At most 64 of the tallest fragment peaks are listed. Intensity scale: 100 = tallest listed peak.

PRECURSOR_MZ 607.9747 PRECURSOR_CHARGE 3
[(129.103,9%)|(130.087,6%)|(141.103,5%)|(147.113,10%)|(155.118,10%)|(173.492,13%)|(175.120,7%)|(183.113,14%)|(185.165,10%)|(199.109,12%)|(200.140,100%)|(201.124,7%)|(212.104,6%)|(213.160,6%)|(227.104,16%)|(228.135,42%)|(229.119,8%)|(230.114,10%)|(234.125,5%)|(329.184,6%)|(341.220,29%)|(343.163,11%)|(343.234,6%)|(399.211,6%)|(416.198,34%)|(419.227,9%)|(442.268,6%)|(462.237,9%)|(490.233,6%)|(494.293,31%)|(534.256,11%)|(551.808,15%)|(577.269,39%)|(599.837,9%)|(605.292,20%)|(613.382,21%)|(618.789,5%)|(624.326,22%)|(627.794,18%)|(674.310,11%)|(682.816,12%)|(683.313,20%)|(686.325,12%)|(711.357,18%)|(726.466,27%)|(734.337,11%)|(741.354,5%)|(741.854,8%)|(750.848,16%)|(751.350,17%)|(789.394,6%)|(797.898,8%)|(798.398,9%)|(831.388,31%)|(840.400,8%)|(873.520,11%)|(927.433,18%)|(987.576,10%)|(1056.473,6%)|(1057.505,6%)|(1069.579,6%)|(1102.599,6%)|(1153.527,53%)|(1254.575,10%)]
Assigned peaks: y1 +R 175.120, y3 +SH 399.211, y5 +PQ 624.326, y6 +S 711.357, y7 +E 840.400, y8 +S 927.433, y9 +E 1056.473, y10 +P 1153.527, y10++ 577.269, y11 +T 1254.575, y11++ 627.794, y13++ +VQ 741.354, y14++ +L 797.898, b2 +NI 228.135, b3 +L 341.220, y11-H2O++ 618.789, y12-H2O++ 682.816, y12-NH3++ 683.313, a2 200.140, int LV-CO 185.165, int TP 199.109, int QT-H2O 212.104, int LV 213.160, int PE 227.104, int QT 230.114, int VQT 329.184, int LVQT 442.268, y13++ 13C 741.854, y14++ 13C 798.398
Best candidate: NILVQTPESESPQSHR [near certain]
Calculated mass: 1820.9017 Da
Precursor mass error: +0.3 ppm
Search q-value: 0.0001
Source protein: E3 ubiquitin-protein ligase TRIM9 (TRIM9, Q9C026)
Protein positions: 36-51
Organism: Homo sapiens
Observed mass: 1820.902 Da
Further peaks fit a co-eluting peptide: LDNFINRPVK/2 at m/z 608.35, with y1 147.113, b2 229.119, b3 343.163, y3 343.234, b4 490.233, y5 613.382, y6 726.466, y8 987.576, b9 1069.579, y9 1102.599

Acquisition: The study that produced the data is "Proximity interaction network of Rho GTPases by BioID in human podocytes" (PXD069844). The sample analysed here came from Homo sapiens. Recorded for this sample: material: immortalized podocytes, streptavidin pulldown; treatment: BioID bait Rac1; genotype: nucleotide-free mutant. The protease here was trypsin. MS/MS acquired on Orbitrap Fusion.